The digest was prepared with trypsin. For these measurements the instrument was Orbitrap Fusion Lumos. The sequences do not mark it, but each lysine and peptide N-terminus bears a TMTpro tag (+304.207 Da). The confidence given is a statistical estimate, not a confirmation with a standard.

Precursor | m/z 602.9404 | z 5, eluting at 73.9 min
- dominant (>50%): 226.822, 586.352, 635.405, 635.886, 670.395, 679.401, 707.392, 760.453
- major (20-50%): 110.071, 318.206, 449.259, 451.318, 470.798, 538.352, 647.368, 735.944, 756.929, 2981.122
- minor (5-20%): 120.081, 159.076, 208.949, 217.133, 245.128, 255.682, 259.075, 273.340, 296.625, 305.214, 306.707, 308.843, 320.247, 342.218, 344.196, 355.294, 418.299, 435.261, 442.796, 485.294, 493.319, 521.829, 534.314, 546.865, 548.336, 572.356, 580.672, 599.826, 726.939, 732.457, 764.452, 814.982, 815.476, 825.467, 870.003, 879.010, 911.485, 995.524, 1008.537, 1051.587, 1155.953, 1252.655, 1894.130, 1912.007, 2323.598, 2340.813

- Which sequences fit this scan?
  KFTGEVSLTGQPFVM[Oxidation]EPSK, high

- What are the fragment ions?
  120.081 [F immonium], 159.076 [int(TG)], 217.133 [int(PF-CO)], 245.128 [int(PF)], 305.214 [cleaved tag], 318.206 [y3²⁺], 344.196 [int(PFV)], 442.796 [b2²⁺], 451.318 [y1], 493.319 [b3²⁺], 521.829 [b4²⁺], 538.352 [y2], 586.352 [b5²⁺], 635.405 [y3], 635.886 [b6²⁺], 670.395 [b7-H2O²⁺], 679.401 [b7²⁺], 726.939 [b8-H2O²⁺], 735.944 [b8²⁺], 764.452 [y4], 814.982 [b10²⁺], 870.003 [b11-H2O²⁺], 879.010 [b11²⁺], 911.485 [y5]

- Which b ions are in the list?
  b2, b3, b4, b5, b6, b7, b8, b10 and b11.